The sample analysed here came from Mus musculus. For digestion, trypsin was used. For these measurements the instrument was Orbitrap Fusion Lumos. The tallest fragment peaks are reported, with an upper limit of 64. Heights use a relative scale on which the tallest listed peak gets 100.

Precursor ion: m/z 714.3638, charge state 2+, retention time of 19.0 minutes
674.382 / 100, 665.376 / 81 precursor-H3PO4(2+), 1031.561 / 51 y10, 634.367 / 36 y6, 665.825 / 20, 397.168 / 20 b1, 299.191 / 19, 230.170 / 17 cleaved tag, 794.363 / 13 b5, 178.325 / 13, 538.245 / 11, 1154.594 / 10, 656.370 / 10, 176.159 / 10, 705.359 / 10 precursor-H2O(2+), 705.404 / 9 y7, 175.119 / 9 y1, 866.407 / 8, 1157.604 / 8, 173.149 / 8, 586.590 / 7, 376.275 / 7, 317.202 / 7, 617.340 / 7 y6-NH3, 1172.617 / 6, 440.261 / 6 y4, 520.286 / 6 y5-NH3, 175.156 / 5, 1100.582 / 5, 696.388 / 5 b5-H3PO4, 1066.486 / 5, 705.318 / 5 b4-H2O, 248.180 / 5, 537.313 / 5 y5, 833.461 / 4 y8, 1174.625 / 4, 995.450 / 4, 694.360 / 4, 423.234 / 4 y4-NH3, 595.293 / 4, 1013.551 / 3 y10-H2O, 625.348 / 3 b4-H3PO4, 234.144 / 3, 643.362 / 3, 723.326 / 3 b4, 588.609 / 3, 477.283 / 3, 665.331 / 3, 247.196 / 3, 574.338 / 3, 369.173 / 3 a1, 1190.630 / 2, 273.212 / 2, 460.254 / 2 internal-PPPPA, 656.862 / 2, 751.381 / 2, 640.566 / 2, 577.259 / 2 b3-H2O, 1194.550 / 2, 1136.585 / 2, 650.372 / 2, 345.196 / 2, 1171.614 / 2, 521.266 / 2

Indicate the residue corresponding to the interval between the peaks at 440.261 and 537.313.
That is a gap of 97.052, so it matches proline (P) (residue mass 97.053).

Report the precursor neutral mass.
Take the m/z, subtract 1.00728, multiply what remains by 2, and you get 1426.713 Da.

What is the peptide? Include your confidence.
[+229.1629]-S[+79.9663]PTQAPPPPAR - almost certain, 99%